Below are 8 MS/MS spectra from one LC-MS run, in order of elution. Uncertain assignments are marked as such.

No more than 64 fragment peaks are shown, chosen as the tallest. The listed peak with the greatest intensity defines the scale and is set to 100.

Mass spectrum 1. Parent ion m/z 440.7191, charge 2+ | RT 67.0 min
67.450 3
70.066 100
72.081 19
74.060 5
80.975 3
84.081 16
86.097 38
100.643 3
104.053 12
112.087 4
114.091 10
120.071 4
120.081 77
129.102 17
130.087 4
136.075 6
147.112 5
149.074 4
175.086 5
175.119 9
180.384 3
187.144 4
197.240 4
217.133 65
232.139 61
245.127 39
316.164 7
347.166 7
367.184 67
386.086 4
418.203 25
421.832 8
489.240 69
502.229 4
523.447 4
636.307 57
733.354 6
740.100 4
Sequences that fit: unknown
Observed mass: 879.424 Da

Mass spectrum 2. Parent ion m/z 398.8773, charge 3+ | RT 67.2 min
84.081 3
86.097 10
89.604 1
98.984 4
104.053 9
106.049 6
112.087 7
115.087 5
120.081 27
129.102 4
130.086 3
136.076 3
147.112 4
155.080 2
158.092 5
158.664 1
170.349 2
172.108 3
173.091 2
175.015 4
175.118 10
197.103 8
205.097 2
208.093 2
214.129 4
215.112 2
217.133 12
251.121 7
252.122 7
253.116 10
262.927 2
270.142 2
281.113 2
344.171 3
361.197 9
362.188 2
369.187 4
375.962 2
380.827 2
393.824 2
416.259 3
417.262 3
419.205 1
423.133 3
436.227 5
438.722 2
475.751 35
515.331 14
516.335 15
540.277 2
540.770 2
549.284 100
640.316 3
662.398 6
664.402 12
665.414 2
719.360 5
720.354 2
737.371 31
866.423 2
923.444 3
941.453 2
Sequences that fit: no reliable match
Observed mass: 1193.610 Da

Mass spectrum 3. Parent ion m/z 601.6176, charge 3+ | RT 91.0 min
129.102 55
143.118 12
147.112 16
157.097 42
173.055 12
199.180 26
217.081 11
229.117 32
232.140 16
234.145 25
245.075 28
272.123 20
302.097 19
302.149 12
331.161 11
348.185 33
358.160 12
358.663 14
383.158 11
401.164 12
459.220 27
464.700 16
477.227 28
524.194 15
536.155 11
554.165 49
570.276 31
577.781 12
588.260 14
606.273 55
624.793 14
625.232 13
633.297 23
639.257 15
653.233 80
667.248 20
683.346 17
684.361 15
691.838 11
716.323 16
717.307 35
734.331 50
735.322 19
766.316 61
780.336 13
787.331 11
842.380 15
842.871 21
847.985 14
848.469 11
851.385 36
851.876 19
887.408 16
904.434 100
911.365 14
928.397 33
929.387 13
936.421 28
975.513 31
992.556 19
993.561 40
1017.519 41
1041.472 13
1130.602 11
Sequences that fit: unidentified
Observed mass: 1801.831 Da

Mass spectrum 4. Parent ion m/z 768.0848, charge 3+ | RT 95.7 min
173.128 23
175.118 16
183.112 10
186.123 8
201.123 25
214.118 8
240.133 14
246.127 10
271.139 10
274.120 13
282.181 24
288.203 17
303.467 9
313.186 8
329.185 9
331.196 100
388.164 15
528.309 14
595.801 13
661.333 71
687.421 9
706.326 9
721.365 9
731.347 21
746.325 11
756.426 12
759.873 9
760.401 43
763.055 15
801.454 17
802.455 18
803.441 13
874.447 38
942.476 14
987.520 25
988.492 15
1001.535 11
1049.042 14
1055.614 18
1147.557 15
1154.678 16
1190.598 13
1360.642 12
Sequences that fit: not identified
Observed mass: 2301.233 Da

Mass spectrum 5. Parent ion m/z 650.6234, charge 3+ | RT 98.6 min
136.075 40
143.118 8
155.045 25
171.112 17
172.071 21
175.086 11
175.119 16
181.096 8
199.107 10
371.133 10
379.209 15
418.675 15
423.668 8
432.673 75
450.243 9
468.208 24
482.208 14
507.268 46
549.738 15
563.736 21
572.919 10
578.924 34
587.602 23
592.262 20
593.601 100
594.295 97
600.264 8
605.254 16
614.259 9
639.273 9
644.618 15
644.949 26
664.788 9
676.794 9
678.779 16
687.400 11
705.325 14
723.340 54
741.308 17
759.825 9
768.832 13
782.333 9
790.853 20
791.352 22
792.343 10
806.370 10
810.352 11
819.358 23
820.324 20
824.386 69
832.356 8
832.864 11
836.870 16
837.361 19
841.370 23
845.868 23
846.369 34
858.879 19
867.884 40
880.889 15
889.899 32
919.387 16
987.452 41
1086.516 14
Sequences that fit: no peptide assigned
Observed mass: 1948.848 Da

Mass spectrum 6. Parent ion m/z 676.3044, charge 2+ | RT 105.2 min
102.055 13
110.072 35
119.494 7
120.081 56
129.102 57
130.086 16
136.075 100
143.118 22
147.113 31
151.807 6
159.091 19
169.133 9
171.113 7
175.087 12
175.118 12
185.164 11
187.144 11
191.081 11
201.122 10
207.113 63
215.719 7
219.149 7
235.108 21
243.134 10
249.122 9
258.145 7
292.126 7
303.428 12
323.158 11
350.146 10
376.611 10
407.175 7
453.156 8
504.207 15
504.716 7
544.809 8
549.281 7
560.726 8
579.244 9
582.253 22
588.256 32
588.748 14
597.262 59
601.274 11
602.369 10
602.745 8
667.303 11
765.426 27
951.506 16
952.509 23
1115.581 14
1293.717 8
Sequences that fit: unknown
Observed mass: 1350.594 Da

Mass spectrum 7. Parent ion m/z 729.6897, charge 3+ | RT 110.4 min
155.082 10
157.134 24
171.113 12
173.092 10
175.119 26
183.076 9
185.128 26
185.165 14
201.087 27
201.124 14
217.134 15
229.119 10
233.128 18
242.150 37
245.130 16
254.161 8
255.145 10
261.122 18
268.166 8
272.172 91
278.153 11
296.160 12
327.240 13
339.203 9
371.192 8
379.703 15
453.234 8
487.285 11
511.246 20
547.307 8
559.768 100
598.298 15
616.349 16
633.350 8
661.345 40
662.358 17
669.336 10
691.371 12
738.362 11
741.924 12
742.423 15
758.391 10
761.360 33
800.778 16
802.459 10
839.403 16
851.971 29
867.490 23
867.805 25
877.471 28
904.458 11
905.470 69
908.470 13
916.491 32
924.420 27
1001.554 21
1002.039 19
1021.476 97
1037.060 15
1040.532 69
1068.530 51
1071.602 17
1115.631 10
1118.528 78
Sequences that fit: no peptide assigned
Observed mass: 2186.047 Da

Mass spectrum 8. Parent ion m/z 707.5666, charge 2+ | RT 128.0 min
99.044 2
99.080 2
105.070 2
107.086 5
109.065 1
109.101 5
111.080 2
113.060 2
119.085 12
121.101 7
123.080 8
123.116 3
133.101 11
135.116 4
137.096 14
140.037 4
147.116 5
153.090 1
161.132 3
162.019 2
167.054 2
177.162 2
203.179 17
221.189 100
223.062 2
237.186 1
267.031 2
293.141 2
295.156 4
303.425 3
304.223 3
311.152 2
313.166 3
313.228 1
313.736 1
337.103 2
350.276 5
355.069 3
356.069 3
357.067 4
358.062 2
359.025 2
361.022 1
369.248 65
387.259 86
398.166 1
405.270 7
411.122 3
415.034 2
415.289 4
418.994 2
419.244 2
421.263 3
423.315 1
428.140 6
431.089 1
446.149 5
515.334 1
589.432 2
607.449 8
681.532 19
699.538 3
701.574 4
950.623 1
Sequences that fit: none found
Observed mass: 1413.119 Da

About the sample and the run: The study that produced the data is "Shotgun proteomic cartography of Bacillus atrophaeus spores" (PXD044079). This one is from Bacillus atrophaeus ATCC 9372. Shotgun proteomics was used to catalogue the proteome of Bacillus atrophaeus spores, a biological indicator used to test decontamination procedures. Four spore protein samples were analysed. Sample details: strain: ATCC 9372; material: spores; extract: SDS-PAGE single band, trypsin digest. Proteolysis: trypsin. Acquisition was done on Q Exactive HF.